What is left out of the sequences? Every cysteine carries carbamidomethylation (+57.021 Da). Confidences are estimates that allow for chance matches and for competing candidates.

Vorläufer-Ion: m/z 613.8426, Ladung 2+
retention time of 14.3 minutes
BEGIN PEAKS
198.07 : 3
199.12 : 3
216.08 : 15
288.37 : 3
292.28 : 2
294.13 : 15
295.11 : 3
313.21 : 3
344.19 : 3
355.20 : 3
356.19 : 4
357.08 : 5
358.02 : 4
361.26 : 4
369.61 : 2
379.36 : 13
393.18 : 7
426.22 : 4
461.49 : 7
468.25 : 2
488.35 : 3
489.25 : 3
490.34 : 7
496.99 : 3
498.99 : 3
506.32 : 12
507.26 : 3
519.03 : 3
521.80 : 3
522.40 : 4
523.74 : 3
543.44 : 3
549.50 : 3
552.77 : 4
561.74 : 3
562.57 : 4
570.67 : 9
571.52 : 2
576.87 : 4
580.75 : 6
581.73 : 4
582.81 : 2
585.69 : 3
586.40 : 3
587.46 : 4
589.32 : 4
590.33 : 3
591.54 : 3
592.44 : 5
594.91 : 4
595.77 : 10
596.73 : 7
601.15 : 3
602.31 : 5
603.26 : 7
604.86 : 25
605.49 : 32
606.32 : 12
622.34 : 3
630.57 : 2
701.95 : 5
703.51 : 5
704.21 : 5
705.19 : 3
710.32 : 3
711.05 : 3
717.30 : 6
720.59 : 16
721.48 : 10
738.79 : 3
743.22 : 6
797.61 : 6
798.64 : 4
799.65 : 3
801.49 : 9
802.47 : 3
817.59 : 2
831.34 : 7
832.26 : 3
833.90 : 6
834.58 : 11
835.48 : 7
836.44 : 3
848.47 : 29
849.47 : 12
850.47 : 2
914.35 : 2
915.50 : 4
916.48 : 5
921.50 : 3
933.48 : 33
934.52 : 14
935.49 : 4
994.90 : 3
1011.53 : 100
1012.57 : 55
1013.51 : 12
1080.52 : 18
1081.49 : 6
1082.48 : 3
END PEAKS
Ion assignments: 294.13 [y2], 393.18 [y3], 506.32 [y4], 720.59 [y6], 848.47 [y7], 1011.53 [y8], 570.67 [y9++], 216.08 [b2], 379.36 [b3], 622.34 [b5], 834.58 [b7], 933.48 [b8], 1080.52 [b9], 488.35 [y4-H2O], 198.07 [b2-H2O], 915.50 [b8-H2O], 916.48 [b8-NH3], 604.86 [precursor-H2O++], 835.48 [b7 iso1], 849.47 [y7 iso1], 934.52 [b8 iso1], 1012.57 [y8 iso1], 1081.49 [b9 iso1]
Match: SKYQDVLVFK
Chance of being right: 99%
Other possibilities: nothing close
PTMs: none | From protein: Spermidine synthase (LEL_08421, A0A168DHY8) | Measured neutral mass: 1225.671 Da | Residues the ladder does not order: none

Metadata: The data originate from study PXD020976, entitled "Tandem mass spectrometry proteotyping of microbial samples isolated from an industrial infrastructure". The protease used was trypsin. Instrument: LTQ Orbitrap. Expect fragment mass errors of up to 0.5 m/z.